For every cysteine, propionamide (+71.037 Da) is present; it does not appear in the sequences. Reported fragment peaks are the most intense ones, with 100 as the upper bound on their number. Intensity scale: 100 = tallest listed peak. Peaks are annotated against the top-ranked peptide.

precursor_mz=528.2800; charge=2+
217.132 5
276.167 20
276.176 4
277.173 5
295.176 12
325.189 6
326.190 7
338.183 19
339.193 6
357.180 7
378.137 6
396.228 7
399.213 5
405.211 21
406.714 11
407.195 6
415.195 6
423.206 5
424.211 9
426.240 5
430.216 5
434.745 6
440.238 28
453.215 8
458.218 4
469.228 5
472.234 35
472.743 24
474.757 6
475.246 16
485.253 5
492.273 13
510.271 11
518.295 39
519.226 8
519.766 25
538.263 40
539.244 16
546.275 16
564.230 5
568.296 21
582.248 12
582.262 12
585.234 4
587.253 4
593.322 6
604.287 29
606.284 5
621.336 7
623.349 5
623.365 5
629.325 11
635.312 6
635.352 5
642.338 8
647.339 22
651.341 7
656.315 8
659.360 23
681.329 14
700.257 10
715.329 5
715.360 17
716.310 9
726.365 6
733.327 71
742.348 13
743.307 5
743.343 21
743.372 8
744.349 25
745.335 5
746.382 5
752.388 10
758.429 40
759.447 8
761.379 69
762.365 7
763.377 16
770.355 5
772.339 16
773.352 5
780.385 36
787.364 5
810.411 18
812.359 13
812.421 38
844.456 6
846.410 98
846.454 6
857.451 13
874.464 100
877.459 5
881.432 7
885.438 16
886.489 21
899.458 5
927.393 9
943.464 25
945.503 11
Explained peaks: no ion series assigned
Peptide call: unknown
Observed mass: 1054.545 Da

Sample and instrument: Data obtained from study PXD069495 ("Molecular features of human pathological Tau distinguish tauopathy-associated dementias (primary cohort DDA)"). The sample comes from Homo sapiens. Sample conditions: material: cerebral cortex; clinical group: chronic traumatic encephalopathy; extract: sarkosyl-insoluble fraction. For digestion, trypsin was used. MS instrument: timsTOF Pro.